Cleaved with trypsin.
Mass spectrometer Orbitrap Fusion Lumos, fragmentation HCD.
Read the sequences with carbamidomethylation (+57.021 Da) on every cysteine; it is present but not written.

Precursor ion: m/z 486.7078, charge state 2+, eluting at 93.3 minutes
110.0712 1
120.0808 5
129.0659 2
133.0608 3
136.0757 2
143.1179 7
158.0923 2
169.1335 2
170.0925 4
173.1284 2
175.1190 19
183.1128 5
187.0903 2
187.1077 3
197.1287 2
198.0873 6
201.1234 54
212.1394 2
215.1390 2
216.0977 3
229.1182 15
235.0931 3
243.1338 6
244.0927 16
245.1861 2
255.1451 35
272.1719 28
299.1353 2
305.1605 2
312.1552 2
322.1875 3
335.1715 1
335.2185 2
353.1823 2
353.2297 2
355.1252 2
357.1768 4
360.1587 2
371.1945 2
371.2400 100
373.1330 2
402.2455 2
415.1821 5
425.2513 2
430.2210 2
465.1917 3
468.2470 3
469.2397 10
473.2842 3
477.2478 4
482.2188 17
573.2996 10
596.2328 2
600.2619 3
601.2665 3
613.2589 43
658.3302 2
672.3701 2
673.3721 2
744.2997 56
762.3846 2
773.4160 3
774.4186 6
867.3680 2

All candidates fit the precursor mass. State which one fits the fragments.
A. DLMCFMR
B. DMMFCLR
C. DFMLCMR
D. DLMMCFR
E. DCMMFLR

Selected: D, DLMMCFR.

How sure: firm, 99%
Peak assignments: 120.0808 [immonium F], 158.0923 [y1-NH3], 175.1190 [y1], 201.1234 [a2], 229.1182 [b2], 305.1605 [y2-NH3], 322.1875 [y2], 360.1587 [b3], 465.1917 [y3-NH3], 482.2188 [y3], 596.2328 [y4-NH3], 613.2589 [y4], 744.2997 [y5]